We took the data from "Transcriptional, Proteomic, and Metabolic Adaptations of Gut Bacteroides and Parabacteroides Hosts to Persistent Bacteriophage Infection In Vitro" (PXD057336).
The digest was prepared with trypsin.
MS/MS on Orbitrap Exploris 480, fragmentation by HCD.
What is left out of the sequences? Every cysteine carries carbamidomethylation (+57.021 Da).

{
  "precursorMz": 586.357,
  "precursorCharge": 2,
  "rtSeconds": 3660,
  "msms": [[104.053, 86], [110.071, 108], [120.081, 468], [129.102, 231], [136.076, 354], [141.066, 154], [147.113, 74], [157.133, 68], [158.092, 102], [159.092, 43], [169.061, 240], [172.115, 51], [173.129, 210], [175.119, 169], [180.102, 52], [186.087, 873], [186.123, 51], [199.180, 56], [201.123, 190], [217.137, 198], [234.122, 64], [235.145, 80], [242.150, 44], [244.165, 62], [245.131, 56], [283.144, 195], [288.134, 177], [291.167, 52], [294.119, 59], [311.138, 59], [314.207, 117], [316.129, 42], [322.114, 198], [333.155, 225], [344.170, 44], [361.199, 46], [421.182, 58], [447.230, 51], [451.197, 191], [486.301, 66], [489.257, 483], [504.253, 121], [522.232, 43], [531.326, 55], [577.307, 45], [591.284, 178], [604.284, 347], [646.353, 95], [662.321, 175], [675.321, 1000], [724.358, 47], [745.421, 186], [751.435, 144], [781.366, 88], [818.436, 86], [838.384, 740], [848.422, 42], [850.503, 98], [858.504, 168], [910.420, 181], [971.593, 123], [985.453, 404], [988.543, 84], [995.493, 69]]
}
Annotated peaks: 147.113 y1, 531.326 y4, 646.353 y5, 745.421 y6, 858.504 y7, 971.593 y8, 486.301 y8++, 201.123 b2, 314.207 b3, 129.102 y1-H2O, 173.129 a2
Call: SILLVDDRIK - 0.90
PTMs: none | Chemical formula: C52H94N14O16 | Calculated monoisotopic mass: 1170.6972 Da
Likely co-fragmented peptide: ANFYADGAWR, 2+, precursor 585.77. Ions: 175.119 y1, 186.087 b2, 333.155 b3, 361.199 y2, 489.257 y4, 604.284 y5, 675.321 y6, 838.384 y7, 985.453 y8